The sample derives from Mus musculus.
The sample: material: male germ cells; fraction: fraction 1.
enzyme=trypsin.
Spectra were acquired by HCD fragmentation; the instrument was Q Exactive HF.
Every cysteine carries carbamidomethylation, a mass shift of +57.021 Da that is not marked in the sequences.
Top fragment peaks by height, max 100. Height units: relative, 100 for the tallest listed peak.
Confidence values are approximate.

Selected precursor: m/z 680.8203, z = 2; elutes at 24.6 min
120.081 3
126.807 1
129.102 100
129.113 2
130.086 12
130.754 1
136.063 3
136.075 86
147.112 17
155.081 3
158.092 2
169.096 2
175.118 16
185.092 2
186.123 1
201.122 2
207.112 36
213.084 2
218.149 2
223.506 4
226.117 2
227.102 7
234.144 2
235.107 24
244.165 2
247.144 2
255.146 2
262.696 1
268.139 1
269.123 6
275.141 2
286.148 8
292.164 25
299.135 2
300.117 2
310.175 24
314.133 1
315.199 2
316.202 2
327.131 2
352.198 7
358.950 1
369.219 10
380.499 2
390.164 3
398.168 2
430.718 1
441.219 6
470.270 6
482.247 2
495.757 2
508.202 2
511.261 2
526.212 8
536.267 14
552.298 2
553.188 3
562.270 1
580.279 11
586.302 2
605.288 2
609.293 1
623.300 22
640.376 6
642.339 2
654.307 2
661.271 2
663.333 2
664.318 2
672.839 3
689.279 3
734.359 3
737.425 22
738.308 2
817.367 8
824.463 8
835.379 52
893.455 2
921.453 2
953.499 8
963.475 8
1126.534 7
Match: AYYKPDSPEYK (confident, 99%)
Modifications: none | Theoretical neutral mass: 1359.6347 Da | Precursor error: -6.3 ppm | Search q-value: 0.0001 | Protein's organism: Mus musculus | Precursor neutral mass: 1359.626 Da | Residues whose order the peaks leave open: A1-Y2, P5-D6, P8-E9
Ions assigned: 129.102 y1-H2O | 130.086 y1-NH3 | 136.075 Imm-Y | 147.112 y1 | 185.092 int. SP | 207.112 a2 | 213.084 int. PD | 227.102 int. PE | 235.107 b2 | 292.164 y2-H2O | 299.135 int. YY-CO | 300.117 int. PDS | 310.175 y2 | 314.133 int. SPE | 327.131 int. YY | 390.164 int. PEY | 398.168 b3 | 526.212 int. PDSPE | 536.267 y4 | 605.288 y5-H2O | 623.300 y5 | 817.367 y7-H2O | 835.379 y7 | 963.475 y8 | 1126.534 y9